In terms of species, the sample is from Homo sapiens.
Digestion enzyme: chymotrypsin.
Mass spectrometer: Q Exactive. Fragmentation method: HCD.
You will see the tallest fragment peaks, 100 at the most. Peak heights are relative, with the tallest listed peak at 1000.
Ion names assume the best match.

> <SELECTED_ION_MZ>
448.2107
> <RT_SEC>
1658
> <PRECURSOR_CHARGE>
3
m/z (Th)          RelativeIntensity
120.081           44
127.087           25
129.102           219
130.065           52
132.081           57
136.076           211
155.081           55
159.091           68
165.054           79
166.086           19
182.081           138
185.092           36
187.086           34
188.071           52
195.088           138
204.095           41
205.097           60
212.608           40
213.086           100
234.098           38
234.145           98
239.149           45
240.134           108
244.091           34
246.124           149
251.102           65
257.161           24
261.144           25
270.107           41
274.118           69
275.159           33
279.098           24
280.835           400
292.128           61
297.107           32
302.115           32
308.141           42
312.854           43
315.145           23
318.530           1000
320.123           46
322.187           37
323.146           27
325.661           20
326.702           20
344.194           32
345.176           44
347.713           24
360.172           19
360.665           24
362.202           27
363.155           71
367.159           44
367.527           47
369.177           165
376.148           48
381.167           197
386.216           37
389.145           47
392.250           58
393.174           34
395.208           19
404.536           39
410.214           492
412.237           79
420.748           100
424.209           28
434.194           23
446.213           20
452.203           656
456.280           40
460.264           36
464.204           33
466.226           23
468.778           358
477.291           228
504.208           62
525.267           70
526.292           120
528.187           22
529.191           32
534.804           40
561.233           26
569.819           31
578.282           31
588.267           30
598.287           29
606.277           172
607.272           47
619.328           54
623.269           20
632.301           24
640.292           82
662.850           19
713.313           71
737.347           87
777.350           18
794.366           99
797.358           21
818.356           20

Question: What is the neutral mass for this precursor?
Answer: 1341.610 Da, from (m/z − 1.00728) × 3.

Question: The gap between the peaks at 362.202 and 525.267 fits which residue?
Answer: Gap of 163.065 observed, consistent with residue mass 163.063 for tyrosine (Y).

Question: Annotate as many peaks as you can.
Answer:
ion	m/z
Imm-Y	136.076
Imm-W	159.091
b3-H2O++	182.081
b2	195.088
y2	234.145
int. GPD	270.107
int. GWA	315.145
y3-H2O	344.194
y3-NH3	345.176
y6-H2O++	360.172
y6-NH3++	360.665
y3	362.202
b3-H2O	363.155
int. PGPD	367.159
y6++	369.177
int. PDY	376.148
b3	381.167
a4	424.209
b4-H2O	434.194
y8++	446.213
b4	452.203
int. PDYQ	504.208
y4	525.267
a6	578.282
b6-H2O	588.267
b6	606.277
y5-NH3	623.269
int. PDYQK	632.301
y5	640.292
y6	737.347
y7	794.366
b8	818.356

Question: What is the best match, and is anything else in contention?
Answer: HGWAPGPDYQKS
ID confidence: 0.99

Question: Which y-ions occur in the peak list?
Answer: y2, y3, y4, y5, y6, y7 and y8.

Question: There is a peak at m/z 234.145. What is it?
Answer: Ion y2 is the peak at m/z 234.145: the last 2 residues (KS), charge 1+.